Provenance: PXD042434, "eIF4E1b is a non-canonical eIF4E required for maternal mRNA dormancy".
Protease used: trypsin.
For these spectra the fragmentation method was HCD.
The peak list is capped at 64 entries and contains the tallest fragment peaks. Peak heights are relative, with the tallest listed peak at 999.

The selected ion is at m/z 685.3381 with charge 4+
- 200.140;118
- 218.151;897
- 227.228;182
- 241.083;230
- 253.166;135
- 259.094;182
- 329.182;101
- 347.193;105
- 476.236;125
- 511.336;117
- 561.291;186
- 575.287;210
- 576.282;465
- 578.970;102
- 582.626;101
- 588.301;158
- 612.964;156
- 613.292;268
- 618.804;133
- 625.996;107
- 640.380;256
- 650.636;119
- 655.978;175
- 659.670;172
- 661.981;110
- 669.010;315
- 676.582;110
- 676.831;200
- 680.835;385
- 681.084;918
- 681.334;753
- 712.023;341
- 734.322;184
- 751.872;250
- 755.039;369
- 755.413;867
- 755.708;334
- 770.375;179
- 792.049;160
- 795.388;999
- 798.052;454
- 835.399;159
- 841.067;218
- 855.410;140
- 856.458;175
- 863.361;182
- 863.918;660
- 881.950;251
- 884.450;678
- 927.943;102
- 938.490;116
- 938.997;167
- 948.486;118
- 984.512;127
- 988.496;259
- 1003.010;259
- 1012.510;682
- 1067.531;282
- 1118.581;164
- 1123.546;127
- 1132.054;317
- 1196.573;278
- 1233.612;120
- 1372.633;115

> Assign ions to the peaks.
200.140 is y2-H2O; 218.151 is y2; 241.083 is internal EE-H2O; 253.166 is b2-NH3; 259.094 is internal EE; 329.182 is y3-H2O; 347.193 is y3; 476.236 is y4; 511.336 is b4; 575.287 is b9^2; 576.282 is y14^3; 588.301 is b14^3; 618.804 is b10^2; 625.996 is b15^3; 640.380 is b5; 661.981 is y16^3; 669.010 is b16^3; 680.835 is parent-H2O^4; 681.084 is parent-NH3^4; 681.334 is parent-NH3^4 13C; 712.023 is b17^3; 734.322 is y6; 751.872 is y12^2; 755.039 is b18^3; 755.413 is b6; 795.388 is y13^2; 798.052 is b19^3; 841.067 is b20^3; 855.410 is y14-NH3^2; 856.458 is a7; 863.361 is y7; 863.918 is y14^2; 881.950 is b14^2; 884.450 is b7; 927.943 is y15^2; 938.490 is b15^2; 938.997 is b15^2 13C; 984.512 is a8; 1003.010 is b16^2; 1012.510 is b8; 1067.531 is b17^2; 1123.546 is b18-NH3^2; 1132.054 is b18^2; 1196.573 is b19^2; 1372.633 is y11-NH3

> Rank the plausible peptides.
LRQLEDEQHSLREQLEEEEEAK
Confidence: 0.99
Runners-up: none